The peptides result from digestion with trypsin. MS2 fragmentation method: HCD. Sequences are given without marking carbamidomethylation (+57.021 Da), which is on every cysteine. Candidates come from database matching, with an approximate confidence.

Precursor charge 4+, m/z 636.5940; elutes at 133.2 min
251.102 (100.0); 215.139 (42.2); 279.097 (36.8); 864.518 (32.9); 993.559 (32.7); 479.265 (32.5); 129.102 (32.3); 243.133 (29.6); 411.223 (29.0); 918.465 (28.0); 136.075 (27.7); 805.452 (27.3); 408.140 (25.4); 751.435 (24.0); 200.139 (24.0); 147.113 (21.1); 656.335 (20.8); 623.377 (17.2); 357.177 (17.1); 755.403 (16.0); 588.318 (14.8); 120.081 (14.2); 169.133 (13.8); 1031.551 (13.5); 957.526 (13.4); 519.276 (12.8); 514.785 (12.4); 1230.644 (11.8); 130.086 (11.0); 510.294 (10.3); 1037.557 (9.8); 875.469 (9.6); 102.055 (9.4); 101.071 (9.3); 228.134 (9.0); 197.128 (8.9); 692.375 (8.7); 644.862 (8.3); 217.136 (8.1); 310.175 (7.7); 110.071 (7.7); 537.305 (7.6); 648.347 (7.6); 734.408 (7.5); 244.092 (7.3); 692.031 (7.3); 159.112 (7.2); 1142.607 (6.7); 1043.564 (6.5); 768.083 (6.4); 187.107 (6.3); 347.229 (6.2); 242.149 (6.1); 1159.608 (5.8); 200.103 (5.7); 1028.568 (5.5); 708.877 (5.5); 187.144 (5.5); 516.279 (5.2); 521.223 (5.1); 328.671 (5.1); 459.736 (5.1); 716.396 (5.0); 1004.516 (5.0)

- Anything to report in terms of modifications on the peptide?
  No, nothing to report.

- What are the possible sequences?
  IENIYIRSQPVAQIYVHGDSLK
Match probability: 0.99
Could also be: -

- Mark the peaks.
  imm Q at 101.071; imm E at 102.055; imm H at 110.071; y1-H2O at 129.102; y1-NH3 at 130.086; imm Y at 136.075; y1 at 147.113; a2 at 215.139; b2 at 243.133; y6^2 at 328.671; y3 at 347.229; b3 at 357.177; y8^2 at 459.736; y9^2 at 516.279; y5 at 519.276; y6 at 656.335; y7 at 755.403; y8 at 918.465; y9 at 1031.551; y18^2 at 1037.557; y10 at 1159.608; y11 at 1230.644

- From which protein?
  Long-chain-fatty-acid--CoA ligase 6 (ACSL6, Q9UKU0), residues 573 to 594.